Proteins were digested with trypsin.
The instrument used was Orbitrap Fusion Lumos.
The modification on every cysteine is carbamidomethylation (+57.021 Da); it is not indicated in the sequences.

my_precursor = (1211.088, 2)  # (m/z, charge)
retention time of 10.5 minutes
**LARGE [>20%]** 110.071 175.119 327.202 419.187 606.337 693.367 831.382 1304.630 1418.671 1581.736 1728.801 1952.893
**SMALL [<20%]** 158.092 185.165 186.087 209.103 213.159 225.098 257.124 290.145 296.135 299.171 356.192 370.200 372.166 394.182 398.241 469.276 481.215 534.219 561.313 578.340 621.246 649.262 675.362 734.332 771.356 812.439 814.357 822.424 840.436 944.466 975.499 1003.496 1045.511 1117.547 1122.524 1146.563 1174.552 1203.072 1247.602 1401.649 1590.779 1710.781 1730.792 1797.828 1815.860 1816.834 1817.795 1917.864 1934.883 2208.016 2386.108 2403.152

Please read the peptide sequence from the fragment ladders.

For the precursor at m/z 1211.088 in charge state 2+, the neutral mass is 2420.161 Da.

y ions: C-terminus first, starting mass water plus a proton (19.018):
y1 175.119: +156.101 = R
y2 290.145: +115.026 = D
y3 419.187: +129.042 = E
y4 534.219: +115.032 = D
y5 621.246: +87.027 = S
y6 734.332: +113.086 = L/I
y7 831.382: +97.050 = P
y8 944.466: +113.084 = L/I
y9 1045.511: +101.045 = T
y10 1146.563: +101.052 = T
y11 1247.602: +101.039 = T
y12 1304.630: +57.028 = G
y13 1418.671: +114.041 = N
y14 1581.736: +163.065 = Y
y15 1728.801: +147.065 = F
y17 1952.893: +224.092 = possibly H + S (order not shown)
MH+ - last y ion: 468.28 = a stretch of undetermined residues

b series read N-terminus first; origin at a proton (1.007):
b2 213.159: +212.152 = possibly L/I + V (order not shown)
b3 327.202: +114.043 = N
b4 398.241: +71.039 = A
b5 469.276: +71.035 = A
b6 606.337: +137.061 = H
b7 693.367: +87.030 = S
b8 840.436: +147.069 = F
b9 1003.496: +163.060 = Y
b10 1117.547: +114.051 = N
b11 1174.552: +57.005 = G
b(n) 1590.779: +416.227 = a stretch of undetermined residues

That gives [gap 212.152]NAAHSFYNGTTTLPLSDEDR; these steps do not settle the rest. L = Leu or Ile.

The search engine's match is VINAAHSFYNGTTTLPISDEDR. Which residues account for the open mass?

VI accounts for the 212.152 gap (calc. 212.152).
Calculated mass 2420.161 Da; observed 2420.161 Da.

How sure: 99%
Fragment matches: 175.119 (y1), 290.145 (y2), 419.187 (y3), 534.219 (y4), 621.246 (y5), 734.332 (y6), 831.382 (y7), 944.466 (y8), 1045.511 (y9), 1146.563 (y10), 1247.602 (y11), 1304.630 (y12), 1418.671 (y13), 1581.736 (y14), 1728.801 (y15), 1952.893 (y17), 213.159 (b2), 327.202 (b3), 398.241 (b4), 469.276 (b5), 606.337 (b6), 693.367 (b7), 840.436 (b8), 1003.496 (b9), 1117.547 (b10), 1174.552 (b11), 1590.779 (b15), 158.092 (y1-NH3), 814.357 (y7-NH3), 1401.649 (y13-NH3), 1710.781 (y15-H2O), 1797.828 (y16-H2O), 1934.883 (y17-H2O), 675.362 (b7-H2O), 822.424 (b8-H2O), 185.165 (a2), 578.340 (a6), 812.439 (a8), 975.499 (a9), 186.087 (internal NA), 209.103 (internal AH), 225.098 (internal HS), 257.124 (internal NAA), 296.135 (internal AHS), 299.171 (internal INA), 372.166 (internal HSF), 394.182 (internal NAAH), 110.071 (imm H)